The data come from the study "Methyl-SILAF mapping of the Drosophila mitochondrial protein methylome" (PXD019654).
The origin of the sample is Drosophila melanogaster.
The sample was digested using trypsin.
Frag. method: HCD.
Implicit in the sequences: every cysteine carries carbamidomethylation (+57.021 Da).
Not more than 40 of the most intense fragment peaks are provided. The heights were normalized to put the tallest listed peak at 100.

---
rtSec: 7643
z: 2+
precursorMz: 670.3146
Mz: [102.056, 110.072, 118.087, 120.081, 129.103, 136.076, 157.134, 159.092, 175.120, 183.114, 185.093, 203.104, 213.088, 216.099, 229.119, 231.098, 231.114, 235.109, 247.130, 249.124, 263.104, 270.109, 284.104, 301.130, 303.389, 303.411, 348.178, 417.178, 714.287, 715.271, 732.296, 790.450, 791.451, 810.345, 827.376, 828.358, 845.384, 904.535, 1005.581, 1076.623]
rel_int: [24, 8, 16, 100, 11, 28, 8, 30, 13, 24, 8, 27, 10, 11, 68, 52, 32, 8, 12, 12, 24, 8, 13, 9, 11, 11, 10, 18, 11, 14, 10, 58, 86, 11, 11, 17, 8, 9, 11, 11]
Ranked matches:
1) WNTDNTLFTEV - confident
Molecular formula: C60H86N14O21; Calculated monoisotopic mass: 1338.6092 Da; Explained intensity: 41%; Taxon: Drosophila melanogaster; Order not shown by the fragments: W1-N2, T3-T6
Fragment ions:
102.056: imm(E)
118.087: y1
120.081: imm(F)
159.092: imm(W)
229.119: y2-H2O
247.130: y2
284.104: b2-NH3
301.130: b2
348.178: y3
714.287: b6-H2O
715.271: b6-NH3
732.296: b6
827.376: b7-H2O
828.358: b7-NH3
845.384: b7